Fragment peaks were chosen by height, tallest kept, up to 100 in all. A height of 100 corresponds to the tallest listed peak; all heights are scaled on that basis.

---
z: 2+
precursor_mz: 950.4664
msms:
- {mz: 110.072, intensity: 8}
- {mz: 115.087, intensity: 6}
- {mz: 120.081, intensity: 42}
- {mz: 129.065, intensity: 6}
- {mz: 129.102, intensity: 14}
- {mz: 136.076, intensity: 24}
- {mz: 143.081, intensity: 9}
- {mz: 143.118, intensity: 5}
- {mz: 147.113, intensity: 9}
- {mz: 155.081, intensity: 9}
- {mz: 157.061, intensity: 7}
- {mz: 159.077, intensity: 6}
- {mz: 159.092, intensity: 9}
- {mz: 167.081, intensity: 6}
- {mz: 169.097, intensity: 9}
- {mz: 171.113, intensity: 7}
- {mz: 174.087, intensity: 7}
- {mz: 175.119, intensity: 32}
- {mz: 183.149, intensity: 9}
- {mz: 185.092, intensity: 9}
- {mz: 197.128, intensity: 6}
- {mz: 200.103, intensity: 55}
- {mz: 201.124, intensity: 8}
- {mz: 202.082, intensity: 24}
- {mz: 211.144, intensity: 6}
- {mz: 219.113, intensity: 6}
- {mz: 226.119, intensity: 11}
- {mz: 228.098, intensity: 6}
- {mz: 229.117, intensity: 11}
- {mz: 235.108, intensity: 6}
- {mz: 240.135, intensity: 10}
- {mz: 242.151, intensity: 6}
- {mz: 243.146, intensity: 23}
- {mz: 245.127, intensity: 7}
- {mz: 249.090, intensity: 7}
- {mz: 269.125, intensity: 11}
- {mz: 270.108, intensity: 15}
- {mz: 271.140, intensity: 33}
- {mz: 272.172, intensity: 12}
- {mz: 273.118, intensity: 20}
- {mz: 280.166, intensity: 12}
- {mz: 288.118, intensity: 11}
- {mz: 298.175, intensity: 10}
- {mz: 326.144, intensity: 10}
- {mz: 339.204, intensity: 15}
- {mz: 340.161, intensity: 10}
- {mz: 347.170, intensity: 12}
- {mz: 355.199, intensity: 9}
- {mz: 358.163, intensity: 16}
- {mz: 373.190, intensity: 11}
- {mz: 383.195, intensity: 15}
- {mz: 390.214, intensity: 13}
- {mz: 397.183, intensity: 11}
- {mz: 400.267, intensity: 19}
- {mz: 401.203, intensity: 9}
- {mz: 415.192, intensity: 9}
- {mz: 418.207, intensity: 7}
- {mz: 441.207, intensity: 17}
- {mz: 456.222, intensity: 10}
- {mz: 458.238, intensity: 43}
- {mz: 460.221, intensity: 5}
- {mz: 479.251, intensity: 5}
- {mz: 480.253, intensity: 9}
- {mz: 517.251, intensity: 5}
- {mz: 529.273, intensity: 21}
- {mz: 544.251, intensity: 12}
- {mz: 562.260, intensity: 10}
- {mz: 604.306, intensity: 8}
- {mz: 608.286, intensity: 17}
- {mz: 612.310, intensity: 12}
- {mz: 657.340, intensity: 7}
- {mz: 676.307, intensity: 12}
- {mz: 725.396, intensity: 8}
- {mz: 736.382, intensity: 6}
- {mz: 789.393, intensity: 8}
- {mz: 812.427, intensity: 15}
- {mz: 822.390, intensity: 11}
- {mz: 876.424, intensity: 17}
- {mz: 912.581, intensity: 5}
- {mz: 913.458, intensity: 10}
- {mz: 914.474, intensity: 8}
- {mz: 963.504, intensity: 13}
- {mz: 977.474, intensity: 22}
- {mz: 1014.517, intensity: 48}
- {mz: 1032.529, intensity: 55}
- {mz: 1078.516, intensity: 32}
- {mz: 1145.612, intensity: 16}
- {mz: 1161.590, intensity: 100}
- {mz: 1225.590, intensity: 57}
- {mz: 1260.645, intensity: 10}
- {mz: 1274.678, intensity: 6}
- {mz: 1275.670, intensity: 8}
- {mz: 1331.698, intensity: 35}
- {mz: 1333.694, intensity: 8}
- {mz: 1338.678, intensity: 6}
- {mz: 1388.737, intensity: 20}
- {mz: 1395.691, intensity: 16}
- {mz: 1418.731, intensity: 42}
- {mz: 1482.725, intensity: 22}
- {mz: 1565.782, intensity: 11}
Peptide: AAGAFSGIFTTSIM(+15.99)APGER (prob. 99%)
Molecular formula: C83H130N22O27S
Precursor error: -0.7 ppm
Bond coverage: 15 of 18
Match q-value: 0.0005
Taxon: Spodoptera frugiperda
Annotated peaks: y11-CH4SO at 1161.590, y11 at 1225.590, b3 at 200.103, y10-CH4SO at 1014.517, y4 at 458.238, y14-CH4SO at 1418.731, F immonium at 120.081, y13-CH4SO at 1331.698, b4 at 271.140, y10 at 1078.516, y1 at 175.119, a4 at 243.146, y14 at 1482.725, y9 at 977.474, y5 at 529.273, y8 at 876.424, y4-NH3 at 441.207, y13 at 1395.691, y8-CH4SO at 812.427, a5 at 390.214, internal AGAF at 347.170, y6-CH4SO at 612.310, b7-H2O at 544.251, y6 at 676.307, internal APG at 226.119, b7 at 562.260, b2 at 143.081, y7 at 789.393, y7-CH4SO at 725.396, b5 at 418.207, b8-H2O at 657.340, a2 at 115.087, y12-CH4SO at 1274.678, y12 at 1338.678

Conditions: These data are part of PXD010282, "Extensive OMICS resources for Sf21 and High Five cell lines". The study's record names Spodoptera frugiperda and Trichoplusia ni. The sample: strain: Sf21; material: cells; extract: tryptic peptides, high pH reversed-phase prefractionated; method: MaxQuant Andromeda peak list, HCD FTMS. The protease used was trypsin. Where isotope peaks gave a fragment's charge, it was converted to its singly charged m/z.